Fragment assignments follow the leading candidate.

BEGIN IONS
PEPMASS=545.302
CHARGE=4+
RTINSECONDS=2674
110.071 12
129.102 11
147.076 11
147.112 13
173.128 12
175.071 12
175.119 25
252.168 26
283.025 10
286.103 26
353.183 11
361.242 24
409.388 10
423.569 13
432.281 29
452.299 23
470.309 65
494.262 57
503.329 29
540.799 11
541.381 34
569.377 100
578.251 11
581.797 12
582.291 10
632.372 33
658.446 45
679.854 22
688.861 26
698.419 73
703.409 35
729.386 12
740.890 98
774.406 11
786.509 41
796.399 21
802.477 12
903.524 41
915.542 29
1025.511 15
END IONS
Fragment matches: 175.119 y1, 503.329 y4, 252.168 y4^2, 632.372 y5, 703.409 y6, 802.477 y7, 903.524 y8, 423.569 y11^3, 740.890 y13^2, 494.262 y13^3, 470.309 b4, 569.377 b5, 698.419 b6, 581.797 b10^2, 688.861 b12^2, 796.399 y14-H2O^2, 452.299 b4-H2O, 679.854 b12-H2O^2, 729.386 b13-H2O^2, 541.381 a5, 540.799 prec-H2O^4, 110.071 imm(H)
Candidates, best first:
- RLLSVEPDDHLTVAESLKR, almost certain
Modifications: none
Elemental formula: C94H160N28O31
Intensity explained: 70%
Backbone bonds with an ion: 11 of 18
Taxon: Homo sapiens
Precursor neutral mass: 2177.179 Da
Residues whose order the peaks leave open: R1-S4, P7-D8, D9-H10, S16-K18

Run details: The analysed material came from Homo sapiens. Fragmentation: HCD.